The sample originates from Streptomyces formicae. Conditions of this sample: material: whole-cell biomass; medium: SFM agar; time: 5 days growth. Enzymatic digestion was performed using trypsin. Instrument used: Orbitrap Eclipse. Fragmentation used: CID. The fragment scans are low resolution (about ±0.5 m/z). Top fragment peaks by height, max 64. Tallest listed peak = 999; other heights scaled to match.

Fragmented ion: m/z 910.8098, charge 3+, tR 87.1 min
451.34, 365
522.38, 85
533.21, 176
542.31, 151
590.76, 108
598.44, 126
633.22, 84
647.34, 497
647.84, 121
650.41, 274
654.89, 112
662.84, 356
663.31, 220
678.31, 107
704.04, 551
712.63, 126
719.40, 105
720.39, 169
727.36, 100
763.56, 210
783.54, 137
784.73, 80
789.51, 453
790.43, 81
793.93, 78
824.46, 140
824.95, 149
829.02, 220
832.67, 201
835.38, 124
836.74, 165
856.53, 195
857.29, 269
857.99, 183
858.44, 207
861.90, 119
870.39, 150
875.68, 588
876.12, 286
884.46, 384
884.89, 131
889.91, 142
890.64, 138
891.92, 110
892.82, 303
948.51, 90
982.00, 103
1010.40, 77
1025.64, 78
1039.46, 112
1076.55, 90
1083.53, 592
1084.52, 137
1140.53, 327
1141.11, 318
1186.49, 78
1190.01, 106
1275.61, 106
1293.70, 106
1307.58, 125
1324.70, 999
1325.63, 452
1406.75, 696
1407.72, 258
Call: [+304.2071]-SDNVDTM[+15.9949]PLIPDSELANFK[+304.2071] (confidence 0.99)
Molecular formula: C107[13C]14H194N24[15N]4O40S | Precursor mass error: -0.1 ppm | Bonds covered: 10 of 18 | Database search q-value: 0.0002 | Source protein: Dipeptide-binding ABC transporter, periplasmic substrate-binding component (KY5_5211, A0A291QEU3) | Location: 264-282
Interpreted peaks:
ion	m/z
y9	1324.70
b10	1406.75
b7	1083.53
b10++	704.04
b9++	647.34
y9 isotope	1325.63
y1	451.34
y9++	662.84
b18++	1140.53
b10 isotope	1407.72
b4	720.39
y12++	824.95
b7 isotope	1084.52
y4	783.54
y2	598.44
y3	712.63
b5	835.38
b9-H2O	1275.61
b9	1293.70
y10++	719.40
y14++	948.51
y4 isotope	784.73
y6	1025.64
b16++	1010.40